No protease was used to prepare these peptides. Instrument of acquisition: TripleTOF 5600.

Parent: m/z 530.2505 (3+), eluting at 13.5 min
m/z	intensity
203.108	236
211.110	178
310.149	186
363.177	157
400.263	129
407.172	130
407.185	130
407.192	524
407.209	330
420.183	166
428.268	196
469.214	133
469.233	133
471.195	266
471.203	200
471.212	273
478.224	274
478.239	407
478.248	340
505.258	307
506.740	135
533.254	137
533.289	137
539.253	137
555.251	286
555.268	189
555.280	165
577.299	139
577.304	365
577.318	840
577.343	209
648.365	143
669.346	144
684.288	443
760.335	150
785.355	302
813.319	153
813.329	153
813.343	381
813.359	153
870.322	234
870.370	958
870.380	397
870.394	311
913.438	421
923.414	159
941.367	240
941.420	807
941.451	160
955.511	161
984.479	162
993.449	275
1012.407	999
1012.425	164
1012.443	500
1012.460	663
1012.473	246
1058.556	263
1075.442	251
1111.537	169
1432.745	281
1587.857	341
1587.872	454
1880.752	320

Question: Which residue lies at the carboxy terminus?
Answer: P, proline.

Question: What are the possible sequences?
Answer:
1. ARPDDEEGAAVAPGHP (confidence 0.99)

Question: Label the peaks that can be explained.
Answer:
- 310.149: y3
- 363.177: int(APGH)
- 407.172: b7++
- 407.209: y4
- 471.203: b9++
- 478.239: y5
- 506.740: b10++
- 555.251: b5
- 577.304: y6
- 648.365: y7
- 684.288: b6
- 785.355: a7
- 813.343: b7
- 870.370: b8
- 923.414: b9-H2O
- 941.420: b9
- 1012.425: b10
- 1111.537: b11

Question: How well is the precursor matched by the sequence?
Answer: That is an error of +1.2 ppm, since the calculated m/z is 530.2499.